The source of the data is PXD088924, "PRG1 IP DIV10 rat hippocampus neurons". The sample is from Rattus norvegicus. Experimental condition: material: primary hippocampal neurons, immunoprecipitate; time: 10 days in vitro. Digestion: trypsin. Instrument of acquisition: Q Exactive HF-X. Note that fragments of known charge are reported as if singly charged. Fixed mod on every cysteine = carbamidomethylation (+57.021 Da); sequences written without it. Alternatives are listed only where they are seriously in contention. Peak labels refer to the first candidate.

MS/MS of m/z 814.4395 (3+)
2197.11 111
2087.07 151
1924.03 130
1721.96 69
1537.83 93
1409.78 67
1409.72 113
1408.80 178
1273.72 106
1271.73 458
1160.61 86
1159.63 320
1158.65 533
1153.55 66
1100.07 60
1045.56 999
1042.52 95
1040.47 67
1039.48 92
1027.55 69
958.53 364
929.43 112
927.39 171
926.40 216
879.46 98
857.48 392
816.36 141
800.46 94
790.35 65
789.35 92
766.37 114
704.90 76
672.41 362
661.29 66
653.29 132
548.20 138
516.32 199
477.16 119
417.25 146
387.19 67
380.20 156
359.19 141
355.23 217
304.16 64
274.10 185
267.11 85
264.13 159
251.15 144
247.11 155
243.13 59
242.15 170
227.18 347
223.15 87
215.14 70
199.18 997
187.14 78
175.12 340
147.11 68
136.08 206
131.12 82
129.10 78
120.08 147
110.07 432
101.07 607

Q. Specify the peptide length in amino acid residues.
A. Residues: 22.

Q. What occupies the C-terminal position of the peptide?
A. Residue: arginine (R).

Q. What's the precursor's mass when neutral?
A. 2440.297 Da, i.e. (m/z − 1.00728) × 3.

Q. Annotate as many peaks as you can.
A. 175.12 (y1+); 304.16 (y2+); 417.25 (y3+); 672.41 (y6+); 800.46 (y7+); 857.48 (y8+); 958.53 (y9+); 1045.56 (y10+); 1158.65 (y11+); 1271.73 (y12+); 1408.80 (y13+); 704.90 (y13++); 1537.83 (y14+); 1721.96 (y16+); 1924.03 (y18+); 2087.07 (y19+); 227.18 (b2+); 355.23 (b3+); 1027.55 (y10-H2O+); 2197.11 (y20-H2O+); 1153.55 (b10-NH3+); 199.18 (a2+); 215.14 (int. LE-CO); 223.15 (int. HL-CO); 242.15 (int. LQ); 243.13 (int. LE); 251.15 (int. HL); 267.11 (int. EH); 274.10 (int. SDA); 359.19 (int. LSTG); 380.20 (int. LEH); 387.19 (int. SDAL); 101.07 (immonium Q); 110.07 (immonium H); 136.08 (immonium Y)

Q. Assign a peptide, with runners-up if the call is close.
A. {"LLQYSDALEHLLSTGQGVVLER": "very high"}

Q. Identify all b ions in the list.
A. b2 and b3.